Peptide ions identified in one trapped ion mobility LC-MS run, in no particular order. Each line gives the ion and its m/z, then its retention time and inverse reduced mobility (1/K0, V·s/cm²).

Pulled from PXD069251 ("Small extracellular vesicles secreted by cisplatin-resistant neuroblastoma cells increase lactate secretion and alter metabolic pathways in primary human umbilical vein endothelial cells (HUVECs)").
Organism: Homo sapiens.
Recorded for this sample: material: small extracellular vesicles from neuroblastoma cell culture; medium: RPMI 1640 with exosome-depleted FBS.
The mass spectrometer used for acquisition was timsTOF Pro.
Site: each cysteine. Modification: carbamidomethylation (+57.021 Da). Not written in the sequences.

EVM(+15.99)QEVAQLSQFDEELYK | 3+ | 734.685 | 43.7 min | 0.941
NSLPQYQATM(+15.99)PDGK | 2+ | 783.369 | 18.1 min | 0.989
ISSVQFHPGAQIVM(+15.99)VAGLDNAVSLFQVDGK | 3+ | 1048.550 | 51.8 min | 1.062
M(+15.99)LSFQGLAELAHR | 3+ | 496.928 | 38.5 min | 0.808
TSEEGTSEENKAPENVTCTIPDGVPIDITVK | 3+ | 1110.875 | 39.6 min | 1.063
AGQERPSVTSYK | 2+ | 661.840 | 10.4 min | 0.950
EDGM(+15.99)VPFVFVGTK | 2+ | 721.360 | 40.0 min | 0.968
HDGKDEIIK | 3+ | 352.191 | 9.1 min | 0.712
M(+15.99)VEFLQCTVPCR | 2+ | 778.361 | 31.2 min | 1.001
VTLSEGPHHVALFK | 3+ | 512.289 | 23.1 min | 0.839
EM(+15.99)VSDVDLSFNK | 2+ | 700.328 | 29.0 min | 0.958
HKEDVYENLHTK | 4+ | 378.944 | 9.7 min | 0.726
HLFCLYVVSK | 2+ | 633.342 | 32.3 min | 0.925
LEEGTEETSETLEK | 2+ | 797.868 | 17.3 min | 1.010
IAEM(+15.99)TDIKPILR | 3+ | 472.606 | 23.7 min | 0.813
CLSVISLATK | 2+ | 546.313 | 33.2 min | 0.864
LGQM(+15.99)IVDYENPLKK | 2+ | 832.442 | 28.0 min | 1.104
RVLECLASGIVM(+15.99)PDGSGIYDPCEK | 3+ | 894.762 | 38.0 min | 0.957
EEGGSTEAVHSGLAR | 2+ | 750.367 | 11.2 min | 1.000
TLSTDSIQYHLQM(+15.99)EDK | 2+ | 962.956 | 25.2 min | 1.171
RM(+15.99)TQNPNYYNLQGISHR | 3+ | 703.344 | 18.5 min | 0.937
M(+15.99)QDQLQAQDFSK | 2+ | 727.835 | 18.7 min | 0.978
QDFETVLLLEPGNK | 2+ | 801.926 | 43.9 min | 1.046
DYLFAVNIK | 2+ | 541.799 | 41.1 min | 0.866
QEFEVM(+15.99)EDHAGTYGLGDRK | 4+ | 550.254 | 20.9 min | 0.837
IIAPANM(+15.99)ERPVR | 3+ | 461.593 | 13.4 min | 0.807
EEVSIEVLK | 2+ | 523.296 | 29.8 min | 0.857
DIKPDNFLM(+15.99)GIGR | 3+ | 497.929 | 36.6 min | 0.806
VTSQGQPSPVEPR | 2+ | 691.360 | 12.5 min | 0.950
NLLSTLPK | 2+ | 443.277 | 29.7 min | 0.791